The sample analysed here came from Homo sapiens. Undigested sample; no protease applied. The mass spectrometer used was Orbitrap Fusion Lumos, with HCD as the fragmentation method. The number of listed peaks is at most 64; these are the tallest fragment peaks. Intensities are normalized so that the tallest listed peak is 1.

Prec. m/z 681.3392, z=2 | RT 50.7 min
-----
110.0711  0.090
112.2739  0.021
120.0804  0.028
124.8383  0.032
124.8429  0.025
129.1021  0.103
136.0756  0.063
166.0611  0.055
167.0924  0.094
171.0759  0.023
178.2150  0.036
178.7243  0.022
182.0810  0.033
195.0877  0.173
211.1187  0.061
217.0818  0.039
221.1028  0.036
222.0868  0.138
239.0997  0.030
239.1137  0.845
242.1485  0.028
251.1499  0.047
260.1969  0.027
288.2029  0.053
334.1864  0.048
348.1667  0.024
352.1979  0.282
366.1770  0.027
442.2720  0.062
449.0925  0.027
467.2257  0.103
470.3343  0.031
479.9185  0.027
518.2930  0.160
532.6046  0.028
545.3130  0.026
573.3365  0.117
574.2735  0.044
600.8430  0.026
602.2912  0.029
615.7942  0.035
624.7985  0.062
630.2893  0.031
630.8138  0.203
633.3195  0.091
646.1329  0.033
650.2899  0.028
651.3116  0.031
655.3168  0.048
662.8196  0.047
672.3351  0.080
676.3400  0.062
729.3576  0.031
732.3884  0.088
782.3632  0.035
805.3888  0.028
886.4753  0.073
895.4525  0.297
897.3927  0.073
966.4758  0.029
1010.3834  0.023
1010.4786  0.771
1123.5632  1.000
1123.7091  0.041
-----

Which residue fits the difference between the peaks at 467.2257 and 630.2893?
Observed difference: 163.0636. Matching residue: tyrosine (Y). Residue mass: 163.0633.

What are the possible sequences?
THLDYVDTERI
Match confidence: confident
Other contenders: none close

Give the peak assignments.
y9 (1123.5632), b2 (239.1137), y8 (1010.4786), y7 (895.4525), b3 (352.1979), y10^2 (630.8138), y4 (518.2930), b4 (467.2257), y5 (633.3195), imm(H) (110.0711), y6 (732.3884), parent-18^2 (672.3351), imm(Y) (136.0756), a2 (211.1187), y2 (288.2029), b3-18 (334.1864), internal-HL (251.1499), internal-DT (217.0818), b2-18 (221.1028), b10^2 (615.7942), b5 (630.2893), b6 (729.3576), a5 (602.2912), internal-HLD (366.1770)

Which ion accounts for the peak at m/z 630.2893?
It is b5 at m/z 630.2893: the first 5 residues (THLDY), charge 1+.

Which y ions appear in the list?
y2, y4, y5, y6, y7, y8, y9 and y10.

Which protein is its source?
Exportin-1 (XPO1, O14980), residues 465 to 475.